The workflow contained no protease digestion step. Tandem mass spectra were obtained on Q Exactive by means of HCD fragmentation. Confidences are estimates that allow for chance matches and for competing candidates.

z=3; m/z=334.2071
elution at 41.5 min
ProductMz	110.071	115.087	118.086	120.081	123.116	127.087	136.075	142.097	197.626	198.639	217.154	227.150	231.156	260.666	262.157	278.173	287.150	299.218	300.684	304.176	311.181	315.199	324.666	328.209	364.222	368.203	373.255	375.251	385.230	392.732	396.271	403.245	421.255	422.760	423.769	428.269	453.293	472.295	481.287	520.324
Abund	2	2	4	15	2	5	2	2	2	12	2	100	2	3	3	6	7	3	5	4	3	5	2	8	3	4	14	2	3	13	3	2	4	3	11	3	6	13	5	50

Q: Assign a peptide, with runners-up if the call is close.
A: GPRGIFRVV (0.99)

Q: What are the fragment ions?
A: 118.086 -> y_1+, 120.081 -> imm(F), 127.087 -> a_2+, 217.154 -> y_2+, 260.666 -> y_4++, 304.176 -> FR internal, 311.181 -> b_3+, 315.199 -> y_8+++, 368.203 -> b_4+, 373.255 -> y_3+, 392.732 -> b_7++, 403.245 -> FRV internal, 423.769 -> y_7++, 453.293 -> a_5+, 472.295 -> y_8++, 481.287 -> b_5+, 520.324 -> y_4+